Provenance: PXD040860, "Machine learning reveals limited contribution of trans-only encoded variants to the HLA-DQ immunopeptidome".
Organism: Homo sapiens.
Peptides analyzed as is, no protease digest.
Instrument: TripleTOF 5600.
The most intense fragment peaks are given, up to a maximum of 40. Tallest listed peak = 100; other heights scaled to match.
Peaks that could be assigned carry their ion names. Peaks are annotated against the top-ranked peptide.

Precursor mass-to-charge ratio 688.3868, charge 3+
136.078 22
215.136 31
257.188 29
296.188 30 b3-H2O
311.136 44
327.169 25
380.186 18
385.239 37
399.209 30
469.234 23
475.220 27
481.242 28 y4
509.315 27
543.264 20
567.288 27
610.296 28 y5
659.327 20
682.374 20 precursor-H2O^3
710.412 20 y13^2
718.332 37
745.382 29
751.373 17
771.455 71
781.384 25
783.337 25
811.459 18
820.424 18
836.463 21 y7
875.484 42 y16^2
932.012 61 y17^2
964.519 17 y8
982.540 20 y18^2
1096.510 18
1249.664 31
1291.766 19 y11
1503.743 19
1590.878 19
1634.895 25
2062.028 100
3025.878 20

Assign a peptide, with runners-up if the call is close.
1. VTITNDGATILKLLEVEHP (0.99)

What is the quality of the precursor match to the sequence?
Taking 688.3843 as the calculated m/z, the error equals +3.7 ppm.

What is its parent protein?
T-complex protein 1 subunit alpha (TCP1, P17987), residues 52 to 70.

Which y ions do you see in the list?
y4, y5, y7, y8, y11, y13, y16, y17 and y18.